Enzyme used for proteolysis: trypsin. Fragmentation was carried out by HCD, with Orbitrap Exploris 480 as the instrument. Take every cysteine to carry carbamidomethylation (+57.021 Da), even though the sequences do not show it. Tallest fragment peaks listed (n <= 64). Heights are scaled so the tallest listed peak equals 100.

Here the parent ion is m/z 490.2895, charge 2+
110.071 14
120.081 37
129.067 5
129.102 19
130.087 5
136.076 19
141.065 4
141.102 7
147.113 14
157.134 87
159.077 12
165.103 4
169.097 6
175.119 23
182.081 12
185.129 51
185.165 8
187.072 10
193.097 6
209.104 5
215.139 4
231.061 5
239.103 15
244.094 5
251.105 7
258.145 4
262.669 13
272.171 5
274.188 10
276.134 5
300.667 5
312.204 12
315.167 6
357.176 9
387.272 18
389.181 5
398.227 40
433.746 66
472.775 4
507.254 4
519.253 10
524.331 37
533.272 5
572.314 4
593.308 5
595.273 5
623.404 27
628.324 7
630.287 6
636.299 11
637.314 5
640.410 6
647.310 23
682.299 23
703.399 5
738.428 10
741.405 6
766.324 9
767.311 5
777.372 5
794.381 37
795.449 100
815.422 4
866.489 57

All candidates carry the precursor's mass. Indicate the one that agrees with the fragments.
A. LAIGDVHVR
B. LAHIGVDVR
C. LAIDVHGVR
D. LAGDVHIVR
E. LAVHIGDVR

Answer: D

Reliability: firm, 99%
Fragment assignments: 175.12 y1; 274.19 y2; 387.27 y3; 524.33 y4; 262.67 y4 2+; 623.40 y5; 312.20 y5 2+; 738.43 y6; 795.45 y7; 398.23 y7 2+; 866.49 y8; 433.75 y8 2+; 185.13 b2; 357.18 b4; 593.31 b6; 157.13 a2; 129.07 internal AG; 244.09 internal AGD; 110.07 immonium H